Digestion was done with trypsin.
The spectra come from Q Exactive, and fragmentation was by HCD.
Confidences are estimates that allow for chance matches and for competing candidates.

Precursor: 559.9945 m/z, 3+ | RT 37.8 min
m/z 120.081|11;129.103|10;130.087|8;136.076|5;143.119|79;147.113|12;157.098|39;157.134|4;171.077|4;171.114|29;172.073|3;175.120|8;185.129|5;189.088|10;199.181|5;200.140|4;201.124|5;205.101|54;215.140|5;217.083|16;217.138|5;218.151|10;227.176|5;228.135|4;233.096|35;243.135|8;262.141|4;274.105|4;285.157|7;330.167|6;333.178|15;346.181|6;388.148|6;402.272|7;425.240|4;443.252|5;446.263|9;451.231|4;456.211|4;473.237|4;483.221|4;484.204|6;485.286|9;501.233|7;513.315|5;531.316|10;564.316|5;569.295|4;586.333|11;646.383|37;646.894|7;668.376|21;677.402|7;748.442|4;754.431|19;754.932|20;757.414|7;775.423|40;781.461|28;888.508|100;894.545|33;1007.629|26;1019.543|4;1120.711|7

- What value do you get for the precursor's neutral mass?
  Multiplying (m/z − 1.00728) by 3 gives a neutral mass of 1676.962 Da.

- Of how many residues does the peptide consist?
  Number of residues: 16.

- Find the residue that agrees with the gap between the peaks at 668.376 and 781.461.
  Here the gap is 113.085, a match for leucine or isoleucine (L/I) with its residue mass of 113.084.

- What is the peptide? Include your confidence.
  AVSEGNLLLLHEALAK
Chance of being right: 0.99

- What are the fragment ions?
  m/z 129.103: y1-H2O
m/z 130.087: y1-NH3
m/z 143.119: a2
m/z 147.113: y1
m/z 171.114: b2
m/z 200.140: y2-H2O
m/z 201.124: y2-NH3
m/z 218.151: y2
m/z 274.105: SEG internal
m/z 285.157: GNL internal
m/z 388.148: SEGN internal
m/z 402.272: y4
m/z 451.231: LHEA internal
m/z 531.316: y5
m/z 668.376: y6
m/z 754.431: y14++
m/z 754.932: y14++ M+1
m/z 781.461: y7
m/z 894.545: y8
m/z 1007.629: y9
m/z 1120.711: y10
Probable co-eluting peptide: TMLESLIADK, 2+, precursor 560.80. Ions: b2 233.096, y2 262.141, y3 333.178, b3 346.181, y4 446.263, y6 646.383, y7 775.423, y8 888.508, y9 1019.543